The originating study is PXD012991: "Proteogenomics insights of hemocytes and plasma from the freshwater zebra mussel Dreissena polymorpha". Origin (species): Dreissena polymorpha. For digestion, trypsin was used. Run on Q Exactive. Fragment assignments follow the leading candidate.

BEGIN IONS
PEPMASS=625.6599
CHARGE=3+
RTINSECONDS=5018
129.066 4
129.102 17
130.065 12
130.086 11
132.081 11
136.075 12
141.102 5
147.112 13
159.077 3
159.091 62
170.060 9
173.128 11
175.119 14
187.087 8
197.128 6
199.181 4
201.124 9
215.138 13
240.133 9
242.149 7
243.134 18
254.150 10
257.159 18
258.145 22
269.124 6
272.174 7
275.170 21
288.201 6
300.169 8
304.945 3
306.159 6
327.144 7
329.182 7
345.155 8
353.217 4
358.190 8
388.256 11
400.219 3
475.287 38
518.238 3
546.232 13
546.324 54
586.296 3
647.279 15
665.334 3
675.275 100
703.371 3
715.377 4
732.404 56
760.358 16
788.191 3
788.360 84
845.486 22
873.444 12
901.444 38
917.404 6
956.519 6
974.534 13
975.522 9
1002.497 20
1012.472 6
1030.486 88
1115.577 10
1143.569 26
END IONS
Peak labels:
y1	147.11
y2	275.17
y3	388.26
y4	475.29
y5	546.32
y6	732.40
y7	845.49
y8	974.53
b4	546.23
b5	675.28
b6	788.36
b7	901.44
b8	1030.49
b9	1143.57
b10^2	665.33
y1-H2O	129.10
y1-NH3	130.09
y2-H2O	257.16
y2-NH3	258.15
y6-NH3	715.38
y6-NH3^2	358.19
y8-H2O	956.52
b2-NH3	269.12
b8-H2O	1012.47
a4	518.24
a5	647.28
a7	873.44
a8	1002.50
a9	1115.58
AS internal	159.08
SL-CO internal	173.13
SL internal	201.12
EI-CO internal	215.14
LQ internal	242.15
EI internal	243.13
LW-CO internal	272.17
LW internal	300.17
WAS-H2O internal	327.14
SLQ internal	329.18
WAS internal	345.16
ASLQ internal	400.22
immonium W	159.09
Suggested sequence: ERMEEILELWASLQK
Reliability: 0.99
Modified residues: none
Calculated monoisotopic mass: 1873.9608 Da
Precursor mass error: -1.6 ppm
Intensity explained: 85%
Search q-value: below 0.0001